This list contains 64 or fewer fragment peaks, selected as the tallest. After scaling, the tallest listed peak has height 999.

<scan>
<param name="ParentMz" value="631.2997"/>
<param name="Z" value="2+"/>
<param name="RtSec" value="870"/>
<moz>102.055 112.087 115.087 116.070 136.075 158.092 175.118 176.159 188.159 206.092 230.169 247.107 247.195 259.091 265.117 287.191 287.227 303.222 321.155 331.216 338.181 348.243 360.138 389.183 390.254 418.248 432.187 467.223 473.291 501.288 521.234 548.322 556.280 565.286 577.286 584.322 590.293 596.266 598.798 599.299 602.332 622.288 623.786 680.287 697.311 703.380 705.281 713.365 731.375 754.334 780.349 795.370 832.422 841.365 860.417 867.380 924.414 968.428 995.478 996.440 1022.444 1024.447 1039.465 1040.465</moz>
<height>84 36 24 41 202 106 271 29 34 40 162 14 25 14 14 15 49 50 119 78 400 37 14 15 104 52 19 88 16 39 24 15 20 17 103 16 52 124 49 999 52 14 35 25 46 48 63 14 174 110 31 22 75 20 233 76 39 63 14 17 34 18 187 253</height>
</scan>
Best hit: [TMT6plex]-TSM[Oxidation]TEEYR (very strong)
Chemical formula: C49[13C]4H85N12[15N]O20S
Calculated mass: 1260.5859 Da
Mass error: -0.8 ppm
Species: Homo sapiens
Annotation: precursor-CH4SO²⁺ 599.299; y2 338.181; y1 175.118; b6-CH4SO 860.417; imm Y 136.075; b5-CH4SO 731.375; tag ion 230.169; y4 596.266; y2-NH3 321.155; y1-NH3 158.092; a2 390.254; y3 467.223; imm E 102.055; b1 331.216; y7-CH4SO 867.380; b4-CH4SO 602.332; b2 418.248; a1 303.222; y5 697.311; b3-CH4SO 501.288; b6 924.414; imm R-NH3 112.087; y6-CH4SO 780.349; y5-NH3 680.287; b5 795.370; b3 565.286; internal-TEE 360.138; precursor-H2O²⁺ 622.288

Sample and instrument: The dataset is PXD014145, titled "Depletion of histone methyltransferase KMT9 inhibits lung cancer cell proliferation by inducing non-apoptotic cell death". The sample comes from Homo sapiens. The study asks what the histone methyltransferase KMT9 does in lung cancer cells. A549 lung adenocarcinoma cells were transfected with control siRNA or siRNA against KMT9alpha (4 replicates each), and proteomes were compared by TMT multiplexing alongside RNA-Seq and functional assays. Sample details: strain: A549; material: cells; time: 3 days after transfection; medium: DMEM with 10% fetal calf serum; mixed conditions: siControl and siKMT9alpha knock-down, 4 replicates each. The proteins had been digested by trypsin. The fragmentation method was HCD, and the measurements were made on Q Exactive.